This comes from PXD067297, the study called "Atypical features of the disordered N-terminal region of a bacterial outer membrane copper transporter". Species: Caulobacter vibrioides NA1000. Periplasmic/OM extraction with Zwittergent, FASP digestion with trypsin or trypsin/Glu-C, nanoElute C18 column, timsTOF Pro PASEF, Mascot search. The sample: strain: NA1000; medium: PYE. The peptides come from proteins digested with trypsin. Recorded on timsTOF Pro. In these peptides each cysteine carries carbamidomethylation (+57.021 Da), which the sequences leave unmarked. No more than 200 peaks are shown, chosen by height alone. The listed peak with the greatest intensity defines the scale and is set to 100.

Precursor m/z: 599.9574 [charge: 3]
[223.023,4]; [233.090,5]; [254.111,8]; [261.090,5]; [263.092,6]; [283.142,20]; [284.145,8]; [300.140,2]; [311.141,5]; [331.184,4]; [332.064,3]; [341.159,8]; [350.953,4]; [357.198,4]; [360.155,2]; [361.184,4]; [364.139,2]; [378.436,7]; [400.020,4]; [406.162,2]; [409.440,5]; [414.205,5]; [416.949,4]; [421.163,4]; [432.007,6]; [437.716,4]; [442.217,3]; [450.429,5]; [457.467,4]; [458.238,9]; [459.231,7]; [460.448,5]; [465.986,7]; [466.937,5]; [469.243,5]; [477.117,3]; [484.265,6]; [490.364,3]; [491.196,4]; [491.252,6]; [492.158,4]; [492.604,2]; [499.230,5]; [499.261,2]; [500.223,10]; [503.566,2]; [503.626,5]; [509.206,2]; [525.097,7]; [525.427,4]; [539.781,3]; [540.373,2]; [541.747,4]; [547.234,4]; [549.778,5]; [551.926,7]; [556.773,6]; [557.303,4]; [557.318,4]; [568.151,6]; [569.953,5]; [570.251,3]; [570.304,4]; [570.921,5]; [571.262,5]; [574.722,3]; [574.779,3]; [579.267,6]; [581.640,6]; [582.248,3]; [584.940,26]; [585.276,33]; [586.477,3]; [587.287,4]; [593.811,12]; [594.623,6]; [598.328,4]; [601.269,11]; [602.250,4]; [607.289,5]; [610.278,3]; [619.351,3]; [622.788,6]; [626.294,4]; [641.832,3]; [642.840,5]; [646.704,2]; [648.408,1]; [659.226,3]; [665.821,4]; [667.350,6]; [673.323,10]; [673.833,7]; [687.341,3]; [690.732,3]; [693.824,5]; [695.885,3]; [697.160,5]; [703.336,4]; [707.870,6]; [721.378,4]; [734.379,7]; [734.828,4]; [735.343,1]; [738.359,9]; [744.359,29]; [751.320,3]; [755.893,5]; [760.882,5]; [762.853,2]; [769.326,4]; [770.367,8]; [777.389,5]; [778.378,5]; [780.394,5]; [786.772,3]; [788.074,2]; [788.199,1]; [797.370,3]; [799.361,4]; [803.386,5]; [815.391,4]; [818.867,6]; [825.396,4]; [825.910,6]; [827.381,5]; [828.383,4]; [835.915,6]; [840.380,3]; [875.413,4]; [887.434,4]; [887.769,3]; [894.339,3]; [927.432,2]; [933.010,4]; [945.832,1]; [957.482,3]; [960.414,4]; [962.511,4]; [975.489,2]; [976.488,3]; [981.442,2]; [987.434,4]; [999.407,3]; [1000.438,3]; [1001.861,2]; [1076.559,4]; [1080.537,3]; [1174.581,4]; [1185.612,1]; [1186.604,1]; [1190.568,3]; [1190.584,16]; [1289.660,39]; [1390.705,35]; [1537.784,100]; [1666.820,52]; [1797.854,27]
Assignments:
  261.090 b2
  361.184 y3
  458.238 y4
  491.196 b4-H2O
  509.206 b4
  557.303 y5
  587.287 y11-NH3 2+
  687.341 y13-NH3 2+
  703.336 y6-NH3
  760.882 y14-NH3 2+
  777.389 y7
  825.396 y15-NH3 2+
  962.511 y9
  1076.559 y10
  1190.584 y11
  1289.660 y12
  1390.705 y13
  1537.784 y14
  1666.820 y15
  1797.854 parent
Hits:
* MEFTVNNGKGYVPADR (near certain)
Chemical formula: C78H120N22O25S
Monoisotopic mass: 1796.8516 Da
Precursor error: -0.7 ppm
Explained intensity: 32%
Backbone bonds with an ion: 11 of 15
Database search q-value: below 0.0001
Source protein: DNA-directed RNA polymerase subunit alpha (rpoA, B8H4F8)
Protein's organism: Caulobacter vibrioides
Neutral mass: 1796.850 Da